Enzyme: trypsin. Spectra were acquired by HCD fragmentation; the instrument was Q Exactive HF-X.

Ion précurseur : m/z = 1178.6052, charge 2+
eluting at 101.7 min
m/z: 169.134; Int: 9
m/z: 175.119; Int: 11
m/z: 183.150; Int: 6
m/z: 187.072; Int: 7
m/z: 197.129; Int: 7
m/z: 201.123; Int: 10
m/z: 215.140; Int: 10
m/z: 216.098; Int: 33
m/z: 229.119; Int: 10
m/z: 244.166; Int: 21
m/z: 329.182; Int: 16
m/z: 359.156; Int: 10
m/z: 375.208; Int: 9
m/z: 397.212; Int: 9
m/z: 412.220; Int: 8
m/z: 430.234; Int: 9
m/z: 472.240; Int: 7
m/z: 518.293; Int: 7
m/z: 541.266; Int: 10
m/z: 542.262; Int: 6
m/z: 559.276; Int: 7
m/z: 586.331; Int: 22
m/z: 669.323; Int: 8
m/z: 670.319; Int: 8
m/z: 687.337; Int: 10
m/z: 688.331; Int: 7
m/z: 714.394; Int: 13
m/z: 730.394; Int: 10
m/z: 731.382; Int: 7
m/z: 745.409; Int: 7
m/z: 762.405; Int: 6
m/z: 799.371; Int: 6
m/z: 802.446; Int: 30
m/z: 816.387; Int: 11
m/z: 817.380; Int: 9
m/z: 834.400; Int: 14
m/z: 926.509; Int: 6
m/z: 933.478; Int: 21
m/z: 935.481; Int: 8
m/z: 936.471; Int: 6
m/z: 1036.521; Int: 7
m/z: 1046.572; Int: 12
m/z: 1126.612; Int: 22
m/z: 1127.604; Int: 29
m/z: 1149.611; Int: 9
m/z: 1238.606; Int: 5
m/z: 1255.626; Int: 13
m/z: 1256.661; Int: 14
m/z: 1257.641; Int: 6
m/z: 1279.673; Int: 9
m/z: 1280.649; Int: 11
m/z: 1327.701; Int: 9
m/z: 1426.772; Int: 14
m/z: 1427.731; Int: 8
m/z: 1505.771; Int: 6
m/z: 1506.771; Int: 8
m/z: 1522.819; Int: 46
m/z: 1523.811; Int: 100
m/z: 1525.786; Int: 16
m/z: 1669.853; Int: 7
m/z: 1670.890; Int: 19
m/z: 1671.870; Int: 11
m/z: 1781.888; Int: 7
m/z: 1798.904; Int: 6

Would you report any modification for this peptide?
No, none to report.

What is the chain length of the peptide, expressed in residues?
It has 20 residues.

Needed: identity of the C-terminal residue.
Lysine, written K.

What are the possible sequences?
* SQLTEQFPGIEPWLNQIMPK, high

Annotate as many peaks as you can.
y(13) 1522.819
b(2) 216.098
y(9) 1126.612
y(2) 244.166
b(3) 329.182
b(7) 834.400
b(7)-18 816.387
b(5)-18 541.266
internal TEQ 359.156
y(6) 730.394
b(6) 687.337
b(7)-17 817.380
y(3) 375.208
b(4) 430.234
internal PGIE 397.212
b(6)-18 669.323
y(13)-17 isotope 1506.771
b(4)-18 412.220
y(14) 1669.853
b(5) 559.276
internal QLTE 472.240
y(13)-17 1505.771
y(10)-17 1238.606

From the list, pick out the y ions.
y2, y3, y6, y9, y13 and y14.

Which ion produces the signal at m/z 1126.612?
Peak m/z 1126.612 -> y(9): the last 9 residues (PWLNQIMPK), charge 1+.